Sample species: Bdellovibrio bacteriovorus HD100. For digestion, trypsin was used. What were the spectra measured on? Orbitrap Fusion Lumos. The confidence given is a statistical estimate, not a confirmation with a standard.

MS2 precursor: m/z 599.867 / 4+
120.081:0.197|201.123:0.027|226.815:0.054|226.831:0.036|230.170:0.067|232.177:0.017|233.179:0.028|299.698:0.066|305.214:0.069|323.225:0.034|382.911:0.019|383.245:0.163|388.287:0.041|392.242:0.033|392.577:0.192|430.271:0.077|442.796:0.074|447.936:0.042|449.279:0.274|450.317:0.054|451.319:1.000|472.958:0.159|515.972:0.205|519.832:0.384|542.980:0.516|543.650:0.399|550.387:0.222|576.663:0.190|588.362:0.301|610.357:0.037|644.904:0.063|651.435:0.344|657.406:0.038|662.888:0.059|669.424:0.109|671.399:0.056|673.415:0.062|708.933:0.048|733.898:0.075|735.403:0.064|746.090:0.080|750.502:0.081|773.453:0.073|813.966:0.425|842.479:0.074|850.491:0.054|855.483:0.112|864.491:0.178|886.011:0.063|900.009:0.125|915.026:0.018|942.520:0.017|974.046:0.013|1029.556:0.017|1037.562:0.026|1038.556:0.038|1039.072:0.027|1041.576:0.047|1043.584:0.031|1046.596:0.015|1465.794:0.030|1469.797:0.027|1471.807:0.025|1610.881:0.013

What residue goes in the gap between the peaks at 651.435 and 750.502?
The spacing comes out at 99.067. That corresponds to valine (V), residue mass 99.068.

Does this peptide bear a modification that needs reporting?
Yes, specifically a TMTpro tag on the N-terminus, a TMTpro tag on K1 and a TMTpro tag on K14.

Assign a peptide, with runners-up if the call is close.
{"[TMTpro]-K[TMTpro]FPGHLGAETVTVK[TMTpro]": "99%"}

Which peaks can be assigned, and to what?
120.08 = immonium F, 201.12 = internal TV, 305.21 = cleaved tag, 392.58 = b5+++, 430.27 = b6+++, 442.80 = b2++, 449.28 = b7+++, 451.32 = y1, 472.96 = b8+++, 515.97 = b9+++, 519.83 = b4++, 550.39 = y2, 588.36 = b5++, 644.90 = b6++, 651.44 = y3, 673.42 = b7++, 708.93 = b8++, 750.50 = y4, 773.45 = b9++, 915.03 = b12-H2O++